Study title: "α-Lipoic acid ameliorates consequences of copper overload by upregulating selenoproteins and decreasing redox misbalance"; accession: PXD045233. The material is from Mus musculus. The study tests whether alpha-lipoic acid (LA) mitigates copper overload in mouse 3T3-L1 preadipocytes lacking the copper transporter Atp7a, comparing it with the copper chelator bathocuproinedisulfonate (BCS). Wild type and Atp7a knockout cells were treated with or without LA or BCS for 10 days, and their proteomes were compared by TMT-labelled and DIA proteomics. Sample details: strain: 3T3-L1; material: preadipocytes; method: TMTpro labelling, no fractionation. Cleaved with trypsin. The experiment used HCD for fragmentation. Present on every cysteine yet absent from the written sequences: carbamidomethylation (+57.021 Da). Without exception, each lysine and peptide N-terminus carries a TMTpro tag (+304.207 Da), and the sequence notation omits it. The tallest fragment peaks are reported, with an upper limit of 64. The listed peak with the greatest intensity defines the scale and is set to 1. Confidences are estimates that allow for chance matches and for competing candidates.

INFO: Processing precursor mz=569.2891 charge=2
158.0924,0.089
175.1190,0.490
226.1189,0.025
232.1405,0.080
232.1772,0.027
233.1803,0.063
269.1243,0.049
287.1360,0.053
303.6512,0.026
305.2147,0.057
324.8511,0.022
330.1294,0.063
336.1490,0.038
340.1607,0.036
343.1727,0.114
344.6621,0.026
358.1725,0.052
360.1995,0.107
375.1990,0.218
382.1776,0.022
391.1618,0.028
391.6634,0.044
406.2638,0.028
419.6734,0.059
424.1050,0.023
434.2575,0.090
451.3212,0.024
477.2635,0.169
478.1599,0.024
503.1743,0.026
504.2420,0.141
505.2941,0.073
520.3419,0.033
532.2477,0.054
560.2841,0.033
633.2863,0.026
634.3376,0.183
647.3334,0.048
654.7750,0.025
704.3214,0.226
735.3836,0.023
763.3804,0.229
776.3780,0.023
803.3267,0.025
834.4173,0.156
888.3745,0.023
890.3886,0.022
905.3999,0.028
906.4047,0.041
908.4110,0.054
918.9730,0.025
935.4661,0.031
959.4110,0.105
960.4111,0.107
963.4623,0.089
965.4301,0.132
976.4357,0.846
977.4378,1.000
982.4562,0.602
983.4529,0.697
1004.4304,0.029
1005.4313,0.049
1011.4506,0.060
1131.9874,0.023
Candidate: EAEEAER
ID confidence: almost certain, 99%
Elemental formula: C40[13C]7H77N11[15N]2O19
Monoisotopic mass: 1136.5634 Da
Precursor error: +0.2 ppm
Intensity explained: 32%
Observed mass: 1136.564 Da
Order not fixed by the main ion series: none
Peak identities: 175.1190 [y1] | 375.1990 [y3] | 504.2420 [y4] | 633.2863 [y5] | 704.3214 [y6] | 434.2575 [b1] | 505.2941 [b2] | 634.3376 [b3] | 763.3804 [b4] | 834.4173 [b5] | 963.4623 [b6] | 158.0924 [y1-NH3] | 287.1360 [y2-NH3] | 358.1725 [y3-NH3] | 406.2638 [a1] | 735.3836 [a4] | 935.4661 [a6] | 560.2841 [precursor-H2O++] | 330.1294 [int. AEE] | 305.2147 [intact tag]